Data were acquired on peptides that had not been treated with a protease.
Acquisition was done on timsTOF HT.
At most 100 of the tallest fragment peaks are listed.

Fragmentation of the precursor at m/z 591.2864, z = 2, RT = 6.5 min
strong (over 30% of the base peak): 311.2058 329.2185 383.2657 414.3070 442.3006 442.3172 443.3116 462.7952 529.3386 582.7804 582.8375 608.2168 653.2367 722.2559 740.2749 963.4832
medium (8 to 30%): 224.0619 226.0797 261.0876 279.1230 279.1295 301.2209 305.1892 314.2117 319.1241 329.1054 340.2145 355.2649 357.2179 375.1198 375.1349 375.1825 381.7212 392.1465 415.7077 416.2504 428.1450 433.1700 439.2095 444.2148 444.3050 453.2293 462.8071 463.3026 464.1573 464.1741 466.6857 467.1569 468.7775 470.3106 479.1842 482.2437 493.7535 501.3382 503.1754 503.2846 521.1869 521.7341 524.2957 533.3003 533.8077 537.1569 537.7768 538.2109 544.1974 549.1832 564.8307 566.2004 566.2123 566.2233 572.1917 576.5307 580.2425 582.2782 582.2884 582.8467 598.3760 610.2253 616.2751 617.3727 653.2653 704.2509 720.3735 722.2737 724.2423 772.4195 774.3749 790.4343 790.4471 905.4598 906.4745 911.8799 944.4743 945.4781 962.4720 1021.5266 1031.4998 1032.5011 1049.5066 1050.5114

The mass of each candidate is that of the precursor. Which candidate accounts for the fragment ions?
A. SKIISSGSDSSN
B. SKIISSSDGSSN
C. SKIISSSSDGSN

C - SKIISSSSDGSN. Series b and y, matched ions: 8 for A, 8 for B and 12 for C.

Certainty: 0.99
Fragment assignments:
- y8, 740.27
- b4, 442.30
- y7, 653.24
- b3, 329.22
- b5, 529.34
- precursor-NH3(2+), 582.78
- b3-H2O, 311.21
- a4, 414.31
- y8-H2O, 722.26
- b9, 905.46
- y6, 566.20
- precursor-H2O(2+), 582.28
- b8, 790.43
- b10, 962.47
- b8-H2O, 772.42
- b11-NH3, 1032.50
- b11, 1049.51
- y4, 392.15
- b10-H2O iso1, 945.48
- y6-NH3, 549.18
- b10-H2O, 944.47
- a3, 301.22
- b11-H2O, 1031.50
- y4-NH3, 375.12
- b9(2+), 453.23
- a5, 501.34